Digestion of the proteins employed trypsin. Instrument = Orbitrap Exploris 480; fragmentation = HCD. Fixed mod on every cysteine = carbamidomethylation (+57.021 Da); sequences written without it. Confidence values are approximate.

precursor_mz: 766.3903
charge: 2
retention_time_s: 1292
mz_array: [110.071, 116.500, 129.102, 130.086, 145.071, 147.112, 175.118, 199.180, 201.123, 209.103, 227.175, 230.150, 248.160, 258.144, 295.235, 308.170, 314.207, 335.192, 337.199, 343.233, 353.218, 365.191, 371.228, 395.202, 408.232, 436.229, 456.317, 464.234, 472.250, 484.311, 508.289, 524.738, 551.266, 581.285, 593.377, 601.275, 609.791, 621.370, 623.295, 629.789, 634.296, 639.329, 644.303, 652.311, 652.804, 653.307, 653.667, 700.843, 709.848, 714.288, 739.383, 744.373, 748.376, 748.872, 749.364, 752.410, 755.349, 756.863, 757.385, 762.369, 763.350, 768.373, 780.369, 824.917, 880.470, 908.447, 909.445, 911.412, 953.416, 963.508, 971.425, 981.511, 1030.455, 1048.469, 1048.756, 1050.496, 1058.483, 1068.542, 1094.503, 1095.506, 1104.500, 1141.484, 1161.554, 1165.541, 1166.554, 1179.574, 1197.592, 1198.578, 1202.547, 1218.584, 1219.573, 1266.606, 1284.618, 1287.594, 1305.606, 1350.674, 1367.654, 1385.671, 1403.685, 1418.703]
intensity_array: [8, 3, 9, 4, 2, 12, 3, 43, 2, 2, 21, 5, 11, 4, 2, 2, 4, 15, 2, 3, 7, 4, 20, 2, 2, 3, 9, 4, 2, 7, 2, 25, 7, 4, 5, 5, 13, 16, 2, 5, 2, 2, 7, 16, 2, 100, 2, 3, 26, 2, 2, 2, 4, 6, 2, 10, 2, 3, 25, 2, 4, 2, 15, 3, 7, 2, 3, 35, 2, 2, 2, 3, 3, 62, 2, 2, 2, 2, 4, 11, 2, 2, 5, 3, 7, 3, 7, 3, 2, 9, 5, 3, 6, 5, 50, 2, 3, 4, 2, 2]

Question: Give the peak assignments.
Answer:
147.112 y1
248.160 y2
335.192 y3
464.234 y4
551.266 y5
652.311 y6
780.369 y7
911.412 y8
1048.469 y9
524.738 y9++
1161.554 y10
581.285 y10++
1218.584 y11
609.791 y11++
1305.606 y12
653.307 y12++
1418.703 y13
709.848 y13++
227.175 b2
314.207 b3
371.228 b4
484.311 b5
621.370 b6
752.410 b7
880.470 b8
981.511 b9
1068.542 b10
1197.592 b11
1284.618 b12
1385.671 b13
129.102 y1-H2O
130.086 y1-NH3
230.150 y2-H2O
763.350 y7-NH3
1030.455 y9-H2O
601.275 y11-NH3++
1287.594 y12-H2O
644.303 y12-H2O++
700.843 y13-H2O++
353.218 b4-H2O
963.508 b9-H2O
1179.574 b11-H2O
1266.606 b12-H2O
1367.654 b13-H2O
199.180 a2
343.233 a4
456.317 a5
593.377 a6
757.385 parent-H2O++
201.123 internal IS
258.144 internal ISG
308.170 internal GIH
395.202 internal SGIH
110.071 Imm-H

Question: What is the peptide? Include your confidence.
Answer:
1. IISGIHMQTSESTK, probability 0.99